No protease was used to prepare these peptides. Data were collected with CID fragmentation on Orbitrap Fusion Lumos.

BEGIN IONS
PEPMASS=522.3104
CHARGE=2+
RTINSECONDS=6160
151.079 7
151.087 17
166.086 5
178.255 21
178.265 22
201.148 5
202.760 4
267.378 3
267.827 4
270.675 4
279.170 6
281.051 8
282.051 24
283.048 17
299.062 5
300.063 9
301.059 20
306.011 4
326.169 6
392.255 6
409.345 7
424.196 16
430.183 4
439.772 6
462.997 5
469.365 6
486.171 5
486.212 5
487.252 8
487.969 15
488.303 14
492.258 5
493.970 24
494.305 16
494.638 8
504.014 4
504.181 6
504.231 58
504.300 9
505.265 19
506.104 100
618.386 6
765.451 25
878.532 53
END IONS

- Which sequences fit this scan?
  1. LPDVNILLF: 0.98

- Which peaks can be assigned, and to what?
  166.086 y1
279.170 y2
326.169 b3
392.255 y3
765.451 b7
878.532 b8

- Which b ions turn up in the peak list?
  b3, b7 and b8.

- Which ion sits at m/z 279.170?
  The signal at m/z 279.170 corresponds to y2, namely the last 2 residues (LF), charge 1+.

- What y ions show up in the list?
  y1, y2 and y3.